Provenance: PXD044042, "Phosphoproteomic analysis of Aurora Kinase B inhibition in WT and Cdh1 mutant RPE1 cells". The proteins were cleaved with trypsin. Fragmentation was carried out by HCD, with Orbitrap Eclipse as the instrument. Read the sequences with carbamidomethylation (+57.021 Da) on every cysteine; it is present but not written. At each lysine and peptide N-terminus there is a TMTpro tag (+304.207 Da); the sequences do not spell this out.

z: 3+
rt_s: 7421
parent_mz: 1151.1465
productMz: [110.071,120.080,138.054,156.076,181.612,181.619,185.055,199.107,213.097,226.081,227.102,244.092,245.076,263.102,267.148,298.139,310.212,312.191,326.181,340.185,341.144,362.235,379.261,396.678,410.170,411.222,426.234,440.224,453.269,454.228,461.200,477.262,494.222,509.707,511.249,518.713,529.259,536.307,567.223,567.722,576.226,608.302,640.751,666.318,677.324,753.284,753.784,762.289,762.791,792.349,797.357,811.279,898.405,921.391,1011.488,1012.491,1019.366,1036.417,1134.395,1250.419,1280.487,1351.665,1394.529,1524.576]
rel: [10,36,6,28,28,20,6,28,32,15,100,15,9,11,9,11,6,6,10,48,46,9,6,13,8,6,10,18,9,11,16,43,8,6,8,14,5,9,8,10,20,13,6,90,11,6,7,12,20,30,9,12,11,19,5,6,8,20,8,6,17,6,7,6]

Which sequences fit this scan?
GDMS[Phospho]DEDDENEFFDAPEIITMPENLGH [very strong, 99%]

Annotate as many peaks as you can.
y1 (156.076), y2 (213.097), y3 (326.181), y4 (440.224), y6 (666.318), y7 (797.357), y8 (898.405), y9 (1011.488), b1 (362.235), b2 (477.262), b3 (608.302), b6 (1019.366), b7 (1134.395), b4-H3PO4 (677.324), b5-H3PO4 (792.349), b6-H3PO4 (921.391), b7-H3PO4 (1036.417), b9-H3PO4 (1280.487), b10-H3PO4 (1394.529), int. PE-CO (199.107), int. EN-H2O (226.081), int. PE (227.102), int. EN (244.092), int. DE (245.076), int. FD (263.102), int. APE (298.139), int. PEI (340.185), int. PEN (341.144), int. FFD (410.170), int. APEI (411.222), int. PEII (453.269), int. PENL (454.228), int. PENLG (511.249), imm(H) (110.071), imm(F) (120.080), y9 isotope (1012.491)